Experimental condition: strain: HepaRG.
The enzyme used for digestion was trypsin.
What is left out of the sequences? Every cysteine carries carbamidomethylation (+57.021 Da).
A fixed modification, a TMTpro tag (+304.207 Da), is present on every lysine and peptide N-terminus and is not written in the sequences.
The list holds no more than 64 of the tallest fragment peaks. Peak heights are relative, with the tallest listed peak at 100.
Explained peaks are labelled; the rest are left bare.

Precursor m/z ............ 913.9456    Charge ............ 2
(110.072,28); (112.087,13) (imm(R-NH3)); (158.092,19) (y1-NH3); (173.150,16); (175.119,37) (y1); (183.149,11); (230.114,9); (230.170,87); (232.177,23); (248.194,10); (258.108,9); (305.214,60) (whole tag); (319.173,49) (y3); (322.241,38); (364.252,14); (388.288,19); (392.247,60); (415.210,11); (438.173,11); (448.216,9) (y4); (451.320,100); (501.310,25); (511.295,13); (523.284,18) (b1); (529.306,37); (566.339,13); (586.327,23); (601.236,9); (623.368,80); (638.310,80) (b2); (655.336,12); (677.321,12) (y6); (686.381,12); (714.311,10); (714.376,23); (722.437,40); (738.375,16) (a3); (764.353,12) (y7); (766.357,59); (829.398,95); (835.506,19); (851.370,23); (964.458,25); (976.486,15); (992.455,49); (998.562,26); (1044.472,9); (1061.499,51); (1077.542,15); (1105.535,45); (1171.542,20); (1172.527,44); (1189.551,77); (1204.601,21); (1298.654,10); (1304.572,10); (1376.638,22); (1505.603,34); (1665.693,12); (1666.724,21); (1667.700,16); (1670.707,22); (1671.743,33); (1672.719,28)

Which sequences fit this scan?
W(+31.99)DQPISSTQESGR, fairly confident

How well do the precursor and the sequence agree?
The error is 0.0 ppm, given a calculated m/z of 913.9456.

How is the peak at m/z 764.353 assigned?
m/z 764.353 is assigned as y7, that is, the last 7 residues (STQESGR), charge 1+.

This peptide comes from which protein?
Uncharacterized protein C6orf47 (C6orf47, O95873), residues 93 to 105.

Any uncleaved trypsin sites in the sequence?
Missed sites: 0.